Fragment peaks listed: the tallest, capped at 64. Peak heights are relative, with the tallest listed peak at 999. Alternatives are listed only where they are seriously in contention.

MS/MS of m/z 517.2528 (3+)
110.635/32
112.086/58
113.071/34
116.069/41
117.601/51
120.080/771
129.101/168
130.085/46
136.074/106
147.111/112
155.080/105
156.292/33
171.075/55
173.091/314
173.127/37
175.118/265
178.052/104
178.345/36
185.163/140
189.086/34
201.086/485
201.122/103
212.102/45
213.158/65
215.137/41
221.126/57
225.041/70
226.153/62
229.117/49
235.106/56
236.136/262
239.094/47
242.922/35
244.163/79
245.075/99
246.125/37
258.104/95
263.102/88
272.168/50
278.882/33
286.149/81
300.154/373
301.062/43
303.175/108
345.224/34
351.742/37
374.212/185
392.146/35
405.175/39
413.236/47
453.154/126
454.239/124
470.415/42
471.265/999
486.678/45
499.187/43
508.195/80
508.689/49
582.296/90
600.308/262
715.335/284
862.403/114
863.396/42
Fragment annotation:
* 175.118 = y1 +R
* 303.175 = y2 +Q
* 374.212 = y3 +A
* 471.265 = y4 +P
* 236.136 = y4^2+
* 600.308 = y5 +E
* 715.335 = y6 +D
* 862.403 = y7 +F
* 201.086 = b2 +AE
* 300.154 = b3 +V
* 413.236 = b4 +I
* 286.149 = y2-NH3
* 454.239 = y4-NH3
* 582.296 = y5-H2O
* 173.091 = a2
* 171.075 = internal-ST-H2O
* 173.127 = internal-IS-CO
* 185.163 = internal-VI-CO
* 189.086 = internal-ST
* 201.122 = internal-IS
* 213.158 = internal-VI
* 229.117 = internal-EV
* 235.106 = internal-FD-CO
* 245.075 = internal-DE
* 263.102 = internal-FD
* 392.146 = internal-FDE
* 112.086 = immonium R-NH3
* 120.080 = immonium F
Plausible peptides:
1. AEVISSTFDEPAQR [0.99]
Mods: none
Precursor mass error: -3.5 ppm
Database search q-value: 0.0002
Protein match: Transcription termination factor Rho (rho, A0A0K2G8R5)
Taxon: Nitrospira moscoviensis
Measured neutral mass: 1548.737 Da

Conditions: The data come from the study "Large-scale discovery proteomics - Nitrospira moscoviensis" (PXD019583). Species sampled: Nitrospira moscoviensis. Experimental condition: run type: fraction series; strain: M-1; genome: NZ_CP011801.1; material: cells; medium: NOB mineral salts medium with nitrite; setting: membrane bioreactor, steady state; extract: soluble protein fraction, high pH reversed-phase fractionated; fraction: high pH fraction 2. Protein cleavage by trypsin. The experiment used Q Exactive as its mass spectrometer.